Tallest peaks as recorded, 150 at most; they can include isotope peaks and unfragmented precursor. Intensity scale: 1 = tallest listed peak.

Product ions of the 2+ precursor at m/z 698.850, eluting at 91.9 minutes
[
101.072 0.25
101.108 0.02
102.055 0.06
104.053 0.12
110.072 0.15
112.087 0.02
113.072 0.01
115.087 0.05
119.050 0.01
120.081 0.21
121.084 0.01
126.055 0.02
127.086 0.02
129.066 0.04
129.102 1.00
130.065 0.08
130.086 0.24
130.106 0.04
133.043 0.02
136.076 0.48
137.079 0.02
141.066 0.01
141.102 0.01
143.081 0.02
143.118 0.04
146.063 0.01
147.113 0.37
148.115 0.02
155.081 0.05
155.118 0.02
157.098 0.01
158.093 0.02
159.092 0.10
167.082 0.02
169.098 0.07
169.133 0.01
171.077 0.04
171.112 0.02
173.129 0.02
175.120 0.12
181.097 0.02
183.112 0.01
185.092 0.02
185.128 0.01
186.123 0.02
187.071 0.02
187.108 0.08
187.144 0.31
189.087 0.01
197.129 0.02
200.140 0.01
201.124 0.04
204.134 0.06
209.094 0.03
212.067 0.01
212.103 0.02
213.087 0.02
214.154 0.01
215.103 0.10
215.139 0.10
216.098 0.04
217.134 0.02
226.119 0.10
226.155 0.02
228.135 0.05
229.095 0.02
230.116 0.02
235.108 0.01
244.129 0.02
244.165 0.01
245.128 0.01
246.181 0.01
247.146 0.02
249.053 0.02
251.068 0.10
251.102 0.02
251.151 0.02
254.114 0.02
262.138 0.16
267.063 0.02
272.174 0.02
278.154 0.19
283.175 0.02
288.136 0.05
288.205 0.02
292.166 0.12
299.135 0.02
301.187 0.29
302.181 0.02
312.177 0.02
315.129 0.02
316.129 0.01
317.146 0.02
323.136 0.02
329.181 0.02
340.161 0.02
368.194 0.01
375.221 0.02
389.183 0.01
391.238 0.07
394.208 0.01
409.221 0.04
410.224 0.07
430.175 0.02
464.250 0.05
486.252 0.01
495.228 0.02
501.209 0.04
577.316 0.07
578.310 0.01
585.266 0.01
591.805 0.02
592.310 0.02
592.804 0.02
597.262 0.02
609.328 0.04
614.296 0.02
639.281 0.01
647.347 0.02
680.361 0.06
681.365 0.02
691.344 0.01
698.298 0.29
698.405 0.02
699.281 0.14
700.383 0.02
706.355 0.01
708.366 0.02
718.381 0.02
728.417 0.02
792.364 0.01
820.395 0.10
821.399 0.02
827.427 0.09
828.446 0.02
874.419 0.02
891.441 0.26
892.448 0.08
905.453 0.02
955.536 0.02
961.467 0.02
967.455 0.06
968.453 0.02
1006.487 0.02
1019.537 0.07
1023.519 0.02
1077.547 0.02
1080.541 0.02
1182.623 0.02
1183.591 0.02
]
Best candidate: VDYKANEWLMK
Certainty: 99%
Modifications: none; Formula: C64H97N15O18S; Calculated mass: 1395.6857 Da; Share of listed intensity explained: 41%; Protein: Myosin-14 (MYH14, Q7Z406); Measured neutral mass: 1395.685 Da
Assigned peaks: 101.108 immonium K, 102.055 immonium E, 104.053 immonium M, 129.102 y1-H2O, 130.086 y1-NH3, 130.106 y1-H2O M+1, 136.076 immonium Y, 137.079 immonium Y M+1, 147.113 y1, 148.115 y1 M+1, 159.092 immonium W, 187.108 a2, 215.103 b2, 278.154 y2, 315.129 ANE internal, 391.238 y3, 430.175 NEW internal, 501.209 ANEW internal, 577.316 y4, 591.805 y9²⁺, 592.310 y9²⁺ M+1, 691.344 b6, 706.355 y5, 874.419 y7-NH3, 891.441 y7, 892.448 y7 M+1, 1019.537 y8
Probably co-isolated: TLNNKFASFIDK, 2+, precursor 699.37. Ions: 215.139 b2, 262.138 y2, 329.181 b3, 375.221 y3, 609.328 y5, 680.361 y6, 827.427 y7

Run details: Organism(s): Homo sapiens. Sample details: material: colon mucosa biopsy (sigmoid); clinical group: ulcerative colitis (non-inflamed tissue); method: nanoLC C18, Q Exactive Plus, positive DDA, label-free. Protein digestion was performed with trypsin. MS/MS fragmentation: HCD.